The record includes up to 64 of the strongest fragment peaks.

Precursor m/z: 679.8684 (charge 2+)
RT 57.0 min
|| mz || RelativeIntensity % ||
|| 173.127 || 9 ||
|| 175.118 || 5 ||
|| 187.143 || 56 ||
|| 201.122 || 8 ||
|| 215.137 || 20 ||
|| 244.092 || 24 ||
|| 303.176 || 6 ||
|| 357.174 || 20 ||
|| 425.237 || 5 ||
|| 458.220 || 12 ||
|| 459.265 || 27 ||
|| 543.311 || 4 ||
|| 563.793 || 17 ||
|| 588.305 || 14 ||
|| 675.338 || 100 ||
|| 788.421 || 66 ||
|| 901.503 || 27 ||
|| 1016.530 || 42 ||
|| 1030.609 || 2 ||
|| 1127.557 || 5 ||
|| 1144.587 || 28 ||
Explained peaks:
y1: 175.118
y3: 303.176
y5: 459.265
y6: 588.305
y7: 675.338
y8: 788.421
y9: 901.503
y10: 1016.530
y11: 1144.587
b2: 215.137
b4: 458.220
y11-NH3: 1127.557
y11-H2O^2+: 563.793
a2: 187.143
internal IS-CO: 173.127
internal IS: 201.122
internal QD: 244.092
internal LQD: 357.174
Ranking:
- TLQDLISEGVAGR	very strong, 99%
Modifications: none; Chemical formula: C57H99N17O21; Precursor error: +1.5 ppm; Cleavages seen: 9 of 12; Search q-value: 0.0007

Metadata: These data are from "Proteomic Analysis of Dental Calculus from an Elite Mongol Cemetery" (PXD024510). Recorded for this sample: organism: Homo sapiens; material: dental calculus (archaeological); extract: SP3 protein extraction, trypsin digest. Digestion of the proteins employed trypsin. Spectra from Q Exactive.